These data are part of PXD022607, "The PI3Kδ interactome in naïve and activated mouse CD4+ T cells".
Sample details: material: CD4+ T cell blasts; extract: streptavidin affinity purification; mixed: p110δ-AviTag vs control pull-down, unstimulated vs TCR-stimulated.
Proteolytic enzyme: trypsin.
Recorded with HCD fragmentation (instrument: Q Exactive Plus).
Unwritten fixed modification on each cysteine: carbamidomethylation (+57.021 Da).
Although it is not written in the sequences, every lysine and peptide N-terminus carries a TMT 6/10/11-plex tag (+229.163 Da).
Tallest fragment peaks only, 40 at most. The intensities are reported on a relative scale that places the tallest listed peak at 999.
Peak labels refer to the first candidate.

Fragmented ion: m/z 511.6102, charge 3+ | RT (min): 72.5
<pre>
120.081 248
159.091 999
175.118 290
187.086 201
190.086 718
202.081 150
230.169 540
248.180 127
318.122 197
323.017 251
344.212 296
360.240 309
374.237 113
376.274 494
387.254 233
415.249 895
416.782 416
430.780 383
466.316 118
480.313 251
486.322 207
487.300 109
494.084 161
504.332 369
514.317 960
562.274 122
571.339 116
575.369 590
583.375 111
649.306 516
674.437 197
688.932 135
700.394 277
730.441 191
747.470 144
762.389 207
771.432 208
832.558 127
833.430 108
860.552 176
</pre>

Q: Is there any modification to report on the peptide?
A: The answer is no.

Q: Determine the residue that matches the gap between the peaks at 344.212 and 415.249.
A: The match is alanine (A): gap 71.037, residue mass 71.037.

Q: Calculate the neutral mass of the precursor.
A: Neutral mass = 3 × (m/z − 1.00728) = 1531.809 Da.

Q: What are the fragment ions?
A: 175.118 = y1 +R, 562.274 = y4 +NLC, 649.306 = y5 +S, 762.389 = y6 +L, 833.430 = y7 +A, 344.212 = b1 +N, 415.249 = b2 +A, 514.317 = b3 +V, 700.394 = b4 +W, 771.432 = b5 +A, 318.122 = y2-NH3, 387.254 = a2, 486.322 = a3, 202.081 = internal-SN, 159.091 = immonium W, 230.169 = tag ion

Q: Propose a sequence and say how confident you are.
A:
  NAVWALSNLCR	99%

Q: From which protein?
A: Importin subunit alpha-5 (Kpna1, Q60960), residues 231 to 241 (shared; other genes: 1).

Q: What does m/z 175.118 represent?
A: Ion y1 is the peak at m/z 175.118: the last residue (R), charge 1+.

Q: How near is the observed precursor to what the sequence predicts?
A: Using the theoretical m/z of 511.6117, one obtains an error of -2.9 ppm.